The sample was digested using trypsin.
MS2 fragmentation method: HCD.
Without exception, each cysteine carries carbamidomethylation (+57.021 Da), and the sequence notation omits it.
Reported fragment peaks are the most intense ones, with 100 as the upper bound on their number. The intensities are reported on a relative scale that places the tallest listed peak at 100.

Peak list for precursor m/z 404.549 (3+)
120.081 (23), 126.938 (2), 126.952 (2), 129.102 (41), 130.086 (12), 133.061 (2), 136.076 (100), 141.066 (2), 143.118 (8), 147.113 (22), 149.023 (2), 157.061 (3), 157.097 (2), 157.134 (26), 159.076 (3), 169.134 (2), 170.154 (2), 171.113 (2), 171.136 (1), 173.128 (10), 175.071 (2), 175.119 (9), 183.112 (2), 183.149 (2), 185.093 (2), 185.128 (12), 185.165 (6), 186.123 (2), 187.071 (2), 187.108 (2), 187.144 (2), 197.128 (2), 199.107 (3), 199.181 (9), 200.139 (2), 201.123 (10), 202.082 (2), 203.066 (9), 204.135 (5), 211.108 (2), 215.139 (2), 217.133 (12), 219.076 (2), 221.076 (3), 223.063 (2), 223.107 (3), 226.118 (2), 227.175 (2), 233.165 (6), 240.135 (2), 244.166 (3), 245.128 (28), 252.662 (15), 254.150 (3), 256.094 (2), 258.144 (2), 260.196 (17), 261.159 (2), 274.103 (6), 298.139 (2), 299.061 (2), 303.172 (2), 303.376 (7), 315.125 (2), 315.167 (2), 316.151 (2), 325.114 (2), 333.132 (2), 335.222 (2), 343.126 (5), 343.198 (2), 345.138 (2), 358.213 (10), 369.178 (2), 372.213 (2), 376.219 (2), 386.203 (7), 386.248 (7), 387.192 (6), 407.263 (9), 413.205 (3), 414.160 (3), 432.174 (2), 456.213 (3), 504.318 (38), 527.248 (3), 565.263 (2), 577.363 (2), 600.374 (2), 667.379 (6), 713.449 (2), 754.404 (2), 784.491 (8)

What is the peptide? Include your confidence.
1) ALSDASYPFIK - very high, 99%

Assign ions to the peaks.
Imm-Y (136.076); y1-H2O (129.102); y4 (504.318); int(PF) (245.128); a2 (157.134); Imm-F (120.081); y1 (147.113); y2 (260.196); y4²⁺ (252.662); int(PF-CO) (217.133); y1-NH3 (130.086); b2 (185.128); int(PFI) (358.213); int(LS-CO) (173.128); int(LS) (201.123); y3 (407.263); int(SD) (203.066); int(SDA) (274.103); int(FI-CO) (233.165); y5 (667.379); b4 (387.192); y3²⁺ (204.135); int(AS) (159.076); b3-H2O (254.150); b6-H2O (527.248); a3 (244.166); b4-H2O (369.178); int(LSD) (316.151); int(DA) (187.071); int(LSD-H2O) (298.139); int(FI) (261.159); y6 (754.404); int(LS-H2O) (183.112); int(SDA-H2O) (256.094); int(AS-H2O) (141.066); int(SD-CO) (175.071)

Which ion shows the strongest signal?
The m/z 136.076 peak is Imm-Y, meaning the immonium ion of tyrosine.

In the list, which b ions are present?
b2 and b4.